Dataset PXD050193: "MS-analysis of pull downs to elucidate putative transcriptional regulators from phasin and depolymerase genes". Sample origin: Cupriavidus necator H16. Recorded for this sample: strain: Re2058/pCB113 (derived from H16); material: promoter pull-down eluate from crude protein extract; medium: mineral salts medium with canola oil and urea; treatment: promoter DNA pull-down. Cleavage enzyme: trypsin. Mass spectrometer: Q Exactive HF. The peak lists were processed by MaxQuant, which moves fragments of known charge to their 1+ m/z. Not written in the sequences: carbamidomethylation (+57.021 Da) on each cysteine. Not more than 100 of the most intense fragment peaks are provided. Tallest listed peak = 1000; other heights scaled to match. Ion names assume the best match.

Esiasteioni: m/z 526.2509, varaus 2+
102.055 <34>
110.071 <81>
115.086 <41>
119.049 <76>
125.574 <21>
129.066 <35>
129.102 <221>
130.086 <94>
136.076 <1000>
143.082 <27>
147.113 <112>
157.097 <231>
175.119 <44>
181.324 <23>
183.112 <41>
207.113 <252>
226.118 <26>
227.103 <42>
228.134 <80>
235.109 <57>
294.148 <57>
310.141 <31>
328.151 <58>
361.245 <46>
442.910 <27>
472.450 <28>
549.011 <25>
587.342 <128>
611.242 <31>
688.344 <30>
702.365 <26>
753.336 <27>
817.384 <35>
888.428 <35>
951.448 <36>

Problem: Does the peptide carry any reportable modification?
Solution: None.

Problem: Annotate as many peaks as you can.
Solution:
y1 +K	147.11
y3 +TI	361.25
y5 +PE	587.34
y6 +D	702.37
y7 +D	817.38
y8 +A	888.43
b2 +YA	235.11
y1-H2O	129.10
y1-NH3	130.09
a2	207.11
int(PE)	227.10
int(PET-H2O)	310.14
int(PET)	328.15
immonium E	102.06
immonium Y	136.08

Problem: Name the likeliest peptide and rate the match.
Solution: YADDPETIK - near certain

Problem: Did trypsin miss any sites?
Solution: Count: 0.

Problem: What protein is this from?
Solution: Intracellular poly(3-hydroxybutyrate) depolymerase (phaZ1, Q0KCI0), residues 95 to 103.